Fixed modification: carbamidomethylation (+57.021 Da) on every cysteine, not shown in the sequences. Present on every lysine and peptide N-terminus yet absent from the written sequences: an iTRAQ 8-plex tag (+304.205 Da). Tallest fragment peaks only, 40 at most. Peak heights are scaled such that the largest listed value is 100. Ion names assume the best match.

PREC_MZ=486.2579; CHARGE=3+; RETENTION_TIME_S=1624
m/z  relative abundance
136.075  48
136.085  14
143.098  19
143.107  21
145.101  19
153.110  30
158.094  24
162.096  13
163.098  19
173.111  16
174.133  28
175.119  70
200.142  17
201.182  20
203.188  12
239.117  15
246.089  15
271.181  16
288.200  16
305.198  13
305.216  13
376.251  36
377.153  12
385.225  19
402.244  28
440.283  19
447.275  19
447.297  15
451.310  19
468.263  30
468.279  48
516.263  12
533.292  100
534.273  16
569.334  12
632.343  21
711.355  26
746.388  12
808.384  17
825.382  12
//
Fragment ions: y1 +R (175.119), y2 +I (288.200), y3 +N (402.244), y4 +M (533.292), y5 +V (632.343), y6 +N (746.388), b1 +Y (468.279), b3 +EN (711.355), b4 +N (825.382), y1-NH3 (158.094), y2-NH3 (271.181), y3-NH3 (385.225), y4-NH3 (516.263), b4-NH3 (808.384), a1 (440.283), a2 (569.334), internal MN (246.089), immonium Y (136.075)
Rank 1: YENNVMNIR
Confidence in the match: confident, 99%
PTMs: only the fixed ones
Chemical formula: C55[13C]7H101N18[15N]O19S
Calculated monoisotopic mass: 1455.7447 Da
Error: +4.9 ppm
Matched intensity: 55%
Bonds covered: 7 of 8
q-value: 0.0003
Neutral mass: 1455.752 Da

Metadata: The sample analysed here came from Felis catus. Conditions of this sample: time: 7 days post-infection. Proteolysis was carried out with trypsin. The peptides were measured on TripleTOF 5600.